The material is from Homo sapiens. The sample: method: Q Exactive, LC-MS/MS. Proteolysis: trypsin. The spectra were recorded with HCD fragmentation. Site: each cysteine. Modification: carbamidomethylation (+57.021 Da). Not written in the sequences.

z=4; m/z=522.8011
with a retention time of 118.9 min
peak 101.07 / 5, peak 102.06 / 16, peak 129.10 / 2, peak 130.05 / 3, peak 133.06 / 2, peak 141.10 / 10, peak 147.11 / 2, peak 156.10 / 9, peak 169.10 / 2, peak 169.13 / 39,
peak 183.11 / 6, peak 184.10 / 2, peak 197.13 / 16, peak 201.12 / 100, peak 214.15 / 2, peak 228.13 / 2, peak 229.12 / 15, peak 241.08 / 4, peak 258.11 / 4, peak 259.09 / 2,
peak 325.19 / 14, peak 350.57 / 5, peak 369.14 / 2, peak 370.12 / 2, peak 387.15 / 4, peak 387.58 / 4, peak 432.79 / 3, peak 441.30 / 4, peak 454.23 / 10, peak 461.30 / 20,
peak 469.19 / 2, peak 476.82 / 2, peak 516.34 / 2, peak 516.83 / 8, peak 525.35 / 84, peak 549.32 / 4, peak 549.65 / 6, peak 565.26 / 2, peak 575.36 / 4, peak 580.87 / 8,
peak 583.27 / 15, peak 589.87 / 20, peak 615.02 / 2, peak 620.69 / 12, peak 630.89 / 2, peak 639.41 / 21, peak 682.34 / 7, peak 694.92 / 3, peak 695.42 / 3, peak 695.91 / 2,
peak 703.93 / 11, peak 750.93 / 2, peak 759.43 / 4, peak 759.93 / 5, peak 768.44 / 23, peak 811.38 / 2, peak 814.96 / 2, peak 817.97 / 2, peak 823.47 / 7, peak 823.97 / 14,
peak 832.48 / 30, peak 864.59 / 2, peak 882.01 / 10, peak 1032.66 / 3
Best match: DIPVQEEVEPAPVRRILK
Match probability: 99%
Precursor mass error: +0.7 ppm
Explained intensity: 87%
Bonds covered: 11 of 17
Protein match: Bile salt export pump (ABCB11, O95342)
Protein's organism: Homo sapiens
Neutral mass: 2087.175 Da
Stretches of unproven order: D1-I2, P12-L17
Labelled peaks:
peak 101.07 / 5 (Imm-Q), peak 102.06 / 16 (Imm-E), peak 129.10 / 2 (y_1-H2O), peak 130.05 / 3 (?), peak 133.06 / 2 (?), peak 141.10 / 10 (int. PA-CO), peak 147.11 / 2 (y_1), peak 156.10 / 9 (?), peak 169.10 / 2 (int. PA), peak 169.13 / 39 (int. PV-CO),
peak 183.11 / 6 (?), peak 184.10 / 2 (?), peak 197.13 / 16 (int. PV), peak 201.12 / 100 (a_2), peak 214.15 / 2 (?), peak 228.13 / 2 (int. VQ), peak 229.12 / 15 (b_2), peak 241.08 / 4 (int. EE-H2O), peak 258.11 / 4 (int. QE), peak 259.09 / 2 (int. EE),
peak 325.19 / 14 (int. PVQ), peak 350.57 / 5 (y_9^3), peak 369.14 / 2 (int. QEE-H2O), peak 370.12 / 2 (?), peak 387.15 / 4 (int. QEE), peak 387.58 / 4 (?), peak 432.79 / 3 (y_7-NH3^2), peak 441.30 / 4 (y_7^2), peak 454.23 / 10 (int. PVQE), peak 461.30 / 20 (?),
peak 469.19 / 2 (?), peak 476.82 / 2 (y_8^2), peak 516.34 / 2 (?), peak 516.83 / 8 (y_9-NH3^2), peak 525.35 / 84 (y_9^2), peak 549.32 / 4 (?), peak 549.65 / 6 (?), peak 565.26 / 2 (?), peak 575.36 / 4 (?), peak 580.87 / 8 (y_10-H2O^2),
peak 583.27 / 15 (int. PVQEE), peak 589.87 / 20 (y_10^2), peak 615.02 / 2 (?), peak 620.69 / 12 (y_16^3), peak 630.89 / 2 (y_11-NH3^2), peak 639.41 / 21 (y_11^2), peak 682.34 / 7 (b_6), peak 694.92 / 3 (y_12-H2O^2), peak 695.42 / 3 (y_12-H2O^2 isotope), peak 695.91 / 2 (?),
peak 703.93 / 11 (y_12^2), peak 750.93 / 2 (?), peak 759.43 / 4 (y_13-H2O^2), peak 759.93 / 5 (y_13-NH3^2), peak 768.44 / 23 (y_13^2), peak 811.38 / 2 (b_7), peak 814.96 / 2 (?), peak 817.97 / 2 (?), peak 823.47 / 7 (y_14-H2O^2), peak 823.97 / 14 (y_14-NH3^2),
peak 832.48 / 30 (y_14^2), peak 864.59 / 2 (?), peak 882.01 / 10 (y_15^2), peak 1032.66 / 3 (y_9-NH3)